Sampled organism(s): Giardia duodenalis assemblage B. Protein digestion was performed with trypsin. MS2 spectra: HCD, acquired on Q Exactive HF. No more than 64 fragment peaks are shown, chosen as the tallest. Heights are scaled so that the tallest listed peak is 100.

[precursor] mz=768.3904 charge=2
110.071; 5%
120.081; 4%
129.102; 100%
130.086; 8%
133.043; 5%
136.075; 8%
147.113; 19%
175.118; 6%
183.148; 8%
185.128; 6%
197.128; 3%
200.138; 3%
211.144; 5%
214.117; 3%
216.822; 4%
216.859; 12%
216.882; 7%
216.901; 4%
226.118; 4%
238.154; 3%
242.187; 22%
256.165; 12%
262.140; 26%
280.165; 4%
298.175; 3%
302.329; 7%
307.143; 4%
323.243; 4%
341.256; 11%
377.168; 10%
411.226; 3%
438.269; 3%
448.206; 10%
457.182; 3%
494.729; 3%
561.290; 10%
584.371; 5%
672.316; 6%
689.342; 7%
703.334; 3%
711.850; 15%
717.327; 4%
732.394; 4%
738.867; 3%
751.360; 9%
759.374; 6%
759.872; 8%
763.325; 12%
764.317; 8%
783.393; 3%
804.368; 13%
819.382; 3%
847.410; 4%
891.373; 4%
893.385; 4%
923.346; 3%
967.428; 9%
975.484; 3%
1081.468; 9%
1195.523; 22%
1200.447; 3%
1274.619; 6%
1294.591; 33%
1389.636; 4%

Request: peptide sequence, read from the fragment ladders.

The neutral mass of the precursor (m/z 768.3904, 2+) is 1534.766 Da.

From the C-terminus, the y series, with water plus one proton (19.018) as its origin:
y1 147.113: +128.095 = K
y2 262.140: +115.027 = D
y3 377.168: +115.028 = D
y4 448.206: +71.038 = A
y5 561.290: +113.084 = L/I
y6 689.342: +128.052 = Q
y7 804.368: +115.026 = D
y8 967.428: +163.060 = Y
y9 1081.468: +114.040 = N
y10 1195.523: +114.055 = N
y11 1294.591: +99.068 = V
From the end of the y ladder to the whole peptide (MH+): 241.18 = a mass that would fit K + L/I

b ladder from the N-terminus, baseline proton = 1.007:
b2 242.187: +241.180 = a mass that would fit K + L/I
b3 341.256: +99.069 = V
b(n) 732.394: +391.138 = a stretch of undetermined residues
b(n) 975.484: +243.090 = a mass that would fit D + Q, or E + N, or G + W
b(n) 1274.619: +299.135 = a stretch of undetermined residues
Delta (MH+ - H2O - last b): 243.14 = a mass that would fit R + S

Reading, N- to C-terminus: [241.180]VNNYDQLADDK (unresolved stretches are given as masses). L stands for leucine or isoleucine, which have the same mass.

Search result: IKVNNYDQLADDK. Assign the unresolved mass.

Gap 241.180 -> IK (241.179)
Calculated mass 1534.763 Da; observed 1534.766 Da.

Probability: 0.99
Fragment matches:
mz,ion
147.11,y1
262.14,y2
377.17,y3
448.21,y4
561.29,y5
689.34,y6
804.37,y7
967.43,y8
1081.47,y9
1195.52,y10
1294.59,y11
711.85,y12++
242.19,b2
341.26,b3
732.39,b6
975.48,b8
1274.62,b11
129.10,y1-H2O
130.09,y1-NH3
672.32,y6-NH3
703.33,y12-NH3++
323.24,b3-H2O
438.27,b4-NH3
759.37,prec-H2O++
759.87,prec-NH3++
185.13,int. LA
214.12,int. VN
136.08,immonium Y